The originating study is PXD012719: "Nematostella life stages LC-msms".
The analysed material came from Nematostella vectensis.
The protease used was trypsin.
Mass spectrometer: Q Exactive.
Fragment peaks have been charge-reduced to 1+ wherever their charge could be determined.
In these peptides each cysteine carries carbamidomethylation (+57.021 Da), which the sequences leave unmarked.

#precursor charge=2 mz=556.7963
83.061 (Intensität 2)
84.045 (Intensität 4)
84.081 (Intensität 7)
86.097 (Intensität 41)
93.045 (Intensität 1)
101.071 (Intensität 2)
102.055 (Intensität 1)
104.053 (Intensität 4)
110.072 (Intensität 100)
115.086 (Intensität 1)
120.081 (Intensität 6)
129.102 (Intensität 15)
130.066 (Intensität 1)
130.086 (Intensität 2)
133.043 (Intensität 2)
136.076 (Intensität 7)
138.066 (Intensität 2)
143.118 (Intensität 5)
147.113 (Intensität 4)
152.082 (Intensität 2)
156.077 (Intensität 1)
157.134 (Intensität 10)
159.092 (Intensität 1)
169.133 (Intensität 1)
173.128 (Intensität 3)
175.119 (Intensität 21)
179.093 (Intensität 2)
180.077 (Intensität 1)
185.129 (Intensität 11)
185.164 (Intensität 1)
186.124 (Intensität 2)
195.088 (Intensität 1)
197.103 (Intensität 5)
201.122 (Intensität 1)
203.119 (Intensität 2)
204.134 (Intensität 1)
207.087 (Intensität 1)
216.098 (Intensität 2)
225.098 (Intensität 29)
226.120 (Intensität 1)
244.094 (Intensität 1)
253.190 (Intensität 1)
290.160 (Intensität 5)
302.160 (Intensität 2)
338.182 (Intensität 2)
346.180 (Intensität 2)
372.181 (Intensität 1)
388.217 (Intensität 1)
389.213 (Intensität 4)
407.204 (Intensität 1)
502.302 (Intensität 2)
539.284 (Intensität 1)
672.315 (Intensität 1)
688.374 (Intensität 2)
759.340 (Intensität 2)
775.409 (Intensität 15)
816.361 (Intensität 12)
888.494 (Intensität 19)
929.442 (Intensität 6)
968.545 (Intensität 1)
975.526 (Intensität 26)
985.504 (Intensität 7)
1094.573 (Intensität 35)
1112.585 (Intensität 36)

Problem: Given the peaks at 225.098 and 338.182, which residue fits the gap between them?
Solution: Observed 113.084, residue mass 113.084, matched to leucine or isoleucine (L/I).

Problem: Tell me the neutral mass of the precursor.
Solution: The calculation (m/z − 1.00728) × 2 returns 1111.578 Da.

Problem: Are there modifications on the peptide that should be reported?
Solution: No, there is none to report.

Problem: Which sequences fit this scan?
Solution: HSLSWIVDR
Confidence in the match: 0.99

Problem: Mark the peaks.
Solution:
* 110.072 = Imm-H
* 86.097 = Imm-L/I
* 1112.585 = parent
* 225.098 = b2
* 975.526 = y8
* 175.119 = y1
* 888.494 = y7
* 775.409 = y6
* 197.103 = a2
* 389.213 = y3
* 173.128 = int(SL-CO)
* 688.374 = y5
* 502.302 = y4
* 338.182 = b3
* 201.122 = int(SL)
* 407.204 = b4-H2O
* 207.087 = b2-H2O
* 159.092 = Imm-W

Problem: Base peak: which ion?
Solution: Identity of m/z 110.072: Imm-H - the immonium ion of histidine.